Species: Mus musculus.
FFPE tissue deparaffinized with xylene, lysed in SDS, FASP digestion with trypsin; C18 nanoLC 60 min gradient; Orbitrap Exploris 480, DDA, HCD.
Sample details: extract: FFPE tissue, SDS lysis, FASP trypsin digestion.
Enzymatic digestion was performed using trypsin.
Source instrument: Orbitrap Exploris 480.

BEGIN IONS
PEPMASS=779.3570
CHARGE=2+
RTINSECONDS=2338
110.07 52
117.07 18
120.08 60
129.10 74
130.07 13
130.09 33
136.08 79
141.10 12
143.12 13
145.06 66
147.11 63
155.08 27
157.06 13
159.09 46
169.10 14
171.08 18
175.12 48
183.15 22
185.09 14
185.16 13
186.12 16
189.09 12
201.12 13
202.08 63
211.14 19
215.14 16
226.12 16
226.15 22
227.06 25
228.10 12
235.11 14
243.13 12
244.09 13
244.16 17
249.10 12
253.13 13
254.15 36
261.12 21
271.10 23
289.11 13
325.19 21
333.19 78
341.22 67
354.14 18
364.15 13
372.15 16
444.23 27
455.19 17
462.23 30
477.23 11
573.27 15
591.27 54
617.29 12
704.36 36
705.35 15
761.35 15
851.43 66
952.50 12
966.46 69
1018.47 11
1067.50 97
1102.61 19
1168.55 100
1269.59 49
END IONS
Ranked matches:
1. SGGSTTTDFLEEWK (high, 99%)
Modifications: none
Chemical formula: C68H100N16O26
Calculated mass: 1556.6995 Da
Precursor error: -0.0 ppm
Bonds covered: 12 of 13
Measured neutral mass: 1556.699 Da
Marked peaks:
  147.11 y1
  333.19 y2
  462.23 y3
  591.27 y4
  704.36 y5
  851.43 y6
  966.46 y7
  1067.50 y8
  1168.55 y9
  1269.59 y10
  145.06 b2
  202.08 b3
  289.11 b4
  129.10 y1-18
  130.09 y1-17
  444.23 y3-18
  573.27 y4-18
  271.10 b4-18
  372.15 b5-18
  117.07 a2
  261.12 a4
  171.08 internal-ST-18
  189.09 internal-ST
  215.14 internal-LE-28
  243.13 internal-LE
  364.15 internal-TDF
  120.08 immonium F
  159.09 immonium W